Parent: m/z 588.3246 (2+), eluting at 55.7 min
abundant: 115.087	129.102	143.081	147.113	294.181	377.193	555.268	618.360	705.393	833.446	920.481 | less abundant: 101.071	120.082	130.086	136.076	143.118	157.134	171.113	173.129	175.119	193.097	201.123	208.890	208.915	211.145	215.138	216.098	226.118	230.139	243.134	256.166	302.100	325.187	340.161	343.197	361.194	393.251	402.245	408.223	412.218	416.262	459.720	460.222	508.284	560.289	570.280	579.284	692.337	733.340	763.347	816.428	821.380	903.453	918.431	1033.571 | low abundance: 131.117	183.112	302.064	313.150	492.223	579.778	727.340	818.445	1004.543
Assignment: AALSQSPQVFK - 99%
Modifications: none; Precursor mass error: +0.0 ppm; Matched intensity: 61%; Cleavages seen: 8 of 10; Taxon: Liquorilactobacillus hordei; Measured neutral mass: 1174.635 Da; Order not shown by the fragments: P7-Q8
Fragment ions: Imm-Q at 101.071, a(2) at 115.087, Imm-F at 120.082, y(1)-18 at 129.102, y(1)-17 at 130.086, b(2) at 143.081, y(1) at 147.113, internal-LS-28 at 173.129, internal-LS-18 at 183.112, internal-LS at 201.123, internal-SQ at 216.098, internal-PQ at 226.118, b(3) at 256.166, y(2) at 294.181, internal-QSP at 313.150, b(4)-18 at 325.187, b(4) at 343.197, y(3) at 393.251, y(7)-18^2 at 408.223, internal-SPQV at 412.218, y(9)-18^2 at 508.284, y(5) at 618.360, y(6) at 705.393, y(7)-17 at 816.428, y(7) at 833.446, y(8)-17 at 903.453, y(8) at 920.481, y(9) at 1033.571

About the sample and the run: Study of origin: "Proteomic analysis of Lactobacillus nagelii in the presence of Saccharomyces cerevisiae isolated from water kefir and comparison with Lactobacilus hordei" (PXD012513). Experimental condition: organism: Liquorilactobacillus hordei; strain: TMW 1.1822; material: whole culture cells; treatment: none (single culture); time: 10 hour; medium: water kefir medium. Cleavage enzyme: trypsin. Fragmentation: HCD; instrument: Q Exactive HF.